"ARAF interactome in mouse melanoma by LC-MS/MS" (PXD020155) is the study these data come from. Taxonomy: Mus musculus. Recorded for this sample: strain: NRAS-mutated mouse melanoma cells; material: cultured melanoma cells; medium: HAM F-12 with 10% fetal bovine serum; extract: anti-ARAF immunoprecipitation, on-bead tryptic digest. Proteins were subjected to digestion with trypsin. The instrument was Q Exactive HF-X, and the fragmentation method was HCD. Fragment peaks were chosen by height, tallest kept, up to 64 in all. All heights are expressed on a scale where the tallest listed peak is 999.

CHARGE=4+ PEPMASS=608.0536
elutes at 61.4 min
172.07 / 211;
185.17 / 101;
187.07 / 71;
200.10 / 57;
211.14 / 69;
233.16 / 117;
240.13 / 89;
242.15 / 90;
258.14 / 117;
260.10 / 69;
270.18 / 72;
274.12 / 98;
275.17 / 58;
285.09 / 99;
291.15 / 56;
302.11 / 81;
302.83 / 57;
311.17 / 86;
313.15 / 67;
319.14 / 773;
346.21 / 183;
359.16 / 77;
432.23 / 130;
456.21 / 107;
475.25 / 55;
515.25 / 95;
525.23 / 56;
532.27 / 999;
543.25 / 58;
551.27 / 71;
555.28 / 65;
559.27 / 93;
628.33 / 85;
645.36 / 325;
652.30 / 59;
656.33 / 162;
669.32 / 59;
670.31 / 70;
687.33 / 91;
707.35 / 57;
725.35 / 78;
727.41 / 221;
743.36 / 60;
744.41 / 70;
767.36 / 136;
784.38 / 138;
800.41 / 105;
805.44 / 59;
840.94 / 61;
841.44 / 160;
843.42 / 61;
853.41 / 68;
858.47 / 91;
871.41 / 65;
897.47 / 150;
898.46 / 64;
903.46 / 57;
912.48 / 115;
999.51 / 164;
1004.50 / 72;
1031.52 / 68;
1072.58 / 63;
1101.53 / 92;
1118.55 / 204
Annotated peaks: none made
Top candidate: unknown
Observed mass: 2428.185 Da